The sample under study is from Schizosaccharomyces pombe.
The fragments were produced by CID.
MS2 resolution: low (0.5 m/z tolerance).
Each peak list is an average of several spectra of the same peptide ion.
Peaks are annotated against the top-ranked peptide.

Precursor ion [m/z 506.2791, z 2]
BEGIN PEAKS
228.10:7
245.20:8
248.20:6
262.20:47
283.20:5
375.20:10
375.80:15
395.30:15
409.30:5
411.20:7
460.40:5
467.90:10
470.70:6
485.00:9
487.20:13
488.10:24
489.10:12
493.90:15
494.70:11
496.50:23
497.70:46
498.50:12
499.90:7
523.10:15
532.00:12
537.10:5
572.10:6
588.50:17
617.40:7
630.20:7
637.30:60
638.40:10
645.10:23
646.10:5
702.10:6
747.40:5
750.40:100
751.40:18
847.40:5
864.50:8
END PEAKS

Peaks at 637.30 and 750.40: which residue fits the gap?
gap=113.10; residue=leucine or isoleucine (L/I); residue mass=113.08

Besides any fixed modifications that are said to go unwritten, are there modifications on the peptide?
Modifications to report: none.

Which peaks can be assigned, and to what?
248.20 (y_2 +TK); 395.30 (y_3 +F); 637.30 (y_5 +EL); 750.40 (y_6 +I); 375.80 (y_6++); 864.50 (y_7 +N); 262.20 (b_2 +FN); 375.20 (b_3 +I); 617.40 (b_5 +EL); 245.20 (b_2-NH3); 487.20 (b_4-NH3); 747.40 (b_6-NH3); 497.70 (precursor-H2O++); 638.40 (y_5 13C); 751.40 (y_6 13C)

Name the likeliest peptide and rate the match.
1) FNIELFTK (confident)